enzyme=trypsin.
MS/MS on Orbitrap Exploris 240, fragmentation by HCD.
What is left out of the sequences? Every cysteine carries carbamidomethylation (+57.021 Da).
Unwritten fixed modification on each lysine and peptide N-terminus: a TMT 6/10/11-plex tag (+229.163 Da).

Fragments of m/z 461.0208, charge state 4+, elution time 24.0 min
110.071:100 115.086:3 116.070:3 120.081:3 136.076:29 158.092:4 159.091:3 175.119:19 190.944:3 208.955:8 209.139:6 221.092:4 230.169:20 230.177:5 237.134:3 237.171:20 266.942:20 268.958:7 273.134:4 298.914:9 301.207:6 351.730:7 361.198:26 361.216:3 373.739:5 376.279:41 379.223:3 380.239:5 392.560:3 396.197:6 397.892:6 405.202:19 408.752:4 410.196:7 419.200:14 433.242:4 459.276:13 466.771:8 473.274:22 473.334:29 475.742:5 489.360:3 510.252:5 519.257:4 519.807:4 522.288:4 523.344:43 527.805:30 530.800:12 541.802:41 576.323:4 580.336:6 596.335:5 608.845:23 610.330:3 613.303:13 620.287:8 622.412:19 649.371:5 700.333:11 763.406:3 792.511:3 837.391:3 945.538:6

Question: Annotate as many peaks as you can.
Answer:
| m/z | ion |
|---|---|
| 110.07 | immonium H |
| 523.34 | y2 |
| 541.80 | b5^2 |
| 376.28 | y1 |
| 473.27 | b4^2 |
| 230.17 | intact tag |
| 622.41 | y3 |
| 351.73 | b2^2 |
| 945.54 | b4 |
| 380.24 | y4^2 |
| 408.75 | b3^2 |
| 120.08 | immonium F |
| 610.33 | b6^2 |

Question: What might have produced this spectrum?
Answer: KDNEHHVFK (prob. 99%)

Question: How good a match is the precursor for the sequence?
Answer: Compared with the calculated m/z (461.0214), the error amounts to -1.3 ppm.

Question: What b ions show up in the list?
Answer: b2, b3, b4, b5 and b6.

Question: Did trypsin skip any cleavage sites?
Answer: Uncut after K1; total 1.